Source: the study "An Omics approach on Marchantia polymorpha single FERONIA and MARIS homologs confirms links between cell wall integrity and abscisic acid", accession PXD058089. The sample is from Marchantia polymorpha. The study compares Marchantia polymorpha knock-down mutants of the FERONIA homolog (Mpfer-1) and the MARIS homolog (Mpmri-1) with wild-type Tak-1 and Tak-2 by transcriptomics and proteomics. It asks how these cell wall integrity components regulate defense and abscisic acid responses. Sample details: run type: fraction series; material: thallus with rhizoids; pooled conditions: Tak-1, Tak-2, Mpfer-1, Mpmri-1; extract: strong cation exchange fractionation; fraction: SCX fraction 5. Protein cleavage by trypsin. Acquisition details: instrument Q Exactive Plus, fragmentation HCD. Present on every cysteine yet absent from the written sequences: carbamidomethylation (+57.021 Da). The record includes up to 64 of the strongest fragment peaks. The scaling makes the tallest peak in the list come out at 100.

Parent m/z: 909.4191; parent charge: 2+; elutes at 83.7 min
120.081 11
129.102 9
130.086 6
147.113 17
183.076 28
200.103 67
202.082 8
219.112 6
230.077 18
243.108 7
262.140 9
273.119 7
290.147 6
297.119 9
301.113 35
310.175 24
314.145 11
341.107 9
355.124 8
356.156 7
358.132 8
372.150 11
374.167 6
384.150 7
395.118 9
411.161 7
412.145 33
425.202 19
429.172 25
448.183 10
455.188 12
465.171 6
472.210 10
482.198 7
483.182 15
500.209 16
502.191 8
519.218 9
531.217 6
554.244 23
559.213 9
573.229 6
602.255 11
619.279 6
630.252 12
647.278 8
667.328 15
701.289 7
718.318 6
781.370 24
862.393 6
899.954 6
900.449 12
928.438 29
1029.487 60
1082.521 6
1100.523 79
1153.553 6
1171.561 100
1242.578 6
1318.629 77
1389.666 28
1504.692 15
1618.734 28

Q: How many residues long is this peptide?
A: Number of residues: 16.

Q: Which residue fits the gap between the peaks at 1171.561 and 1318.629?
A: Observed 147.068, residue mass 147.068, matched to phenylalanine (F).

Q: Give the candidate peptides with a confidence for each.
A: AQNDAFAATFNLEDYK (confidence 0.99)

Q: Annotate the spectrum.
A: Imm-F 120.081; y1-18 129.102; y1-17 130.086; y1 147.113; b2-17 183.076; b2 200.103; internal ND-28 202.082; internal AF 219.112; internal ND 230.077; internal QN 243.108; internal AFA 290.147; b3-17 297.119; internal NDA 301.113; y2 310.175; b3 314.145; b4-18 411.161; b4-17 412.145; y3 425.202; b4 429.172; internal NDAF 448.183; a5 472.210; b5-18 482.198; b5-17 483.182; b5 500.209; y4 554.244; a6 619.279; b6-17 630.252; b6 647.278; y5 667.328; b7-17 701.289; b7 718.318; y6 781.370; y7 928.438; y8 1029.487; y9-18 1082.521; y9 1100.523; y10-18 1153.553; y10 1171.561; y11 1318.629; y12 1389.666; y13 1504.692; y14 1618.734

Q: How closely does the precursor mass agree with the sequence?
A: A theoretical m/z of 909.4207 puts the error at -1.7 ppm.